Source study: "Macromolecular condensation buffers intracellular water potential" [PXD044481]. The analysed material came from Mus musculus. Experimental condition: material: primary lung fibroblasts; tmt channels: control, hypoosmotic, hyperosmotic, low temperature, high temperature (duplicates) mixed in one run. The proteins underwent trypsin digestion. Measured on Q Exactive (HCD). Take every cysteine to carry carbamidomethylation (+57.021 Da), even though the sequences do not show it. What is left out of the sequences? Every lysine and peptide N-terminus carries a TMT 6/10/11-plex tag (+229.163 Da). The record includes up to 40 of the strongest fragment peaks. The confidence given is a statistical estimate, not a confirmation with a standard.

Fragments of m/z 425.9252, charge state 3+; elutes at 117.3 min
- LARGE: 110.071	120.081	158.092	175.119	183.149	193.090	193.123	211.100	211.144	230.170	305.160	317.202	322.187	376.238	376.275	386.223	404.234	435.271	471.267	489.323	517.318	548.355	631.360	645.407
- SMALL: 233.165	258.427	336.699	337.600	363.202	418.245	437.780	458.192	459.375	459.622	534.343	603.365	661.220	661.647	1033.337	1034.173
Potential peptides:
1) SSLNPILFR, probability 99%
PTMs: only the fixed ones; Precursor error: -0.9 ppm; Share of listed intensity explained: 73%; Backbone bonds with an ion: 8 of 8; Measured neutral mass: 1274.754 Da
Fragment assignments: 120.08 [imm F], 158.09 [y1-NH3], 175.12 [y1], 183.15 [internal-PI-CO], 211.14 [internal-PI], 230.17 [cleaved tag], 305.16 [y2-NH3], 317.20 [b1], 322.19 [y2], 376.24 [a2], 386.22 [b2-H2O], 404.23 [b2], 418.25 [y3-NH3], 435.27 [y3], 489.32 [a3], 517.32 [b3], 548.36 [y4], 603.37 [a4], 631.36 [b4], 645.41 [y5]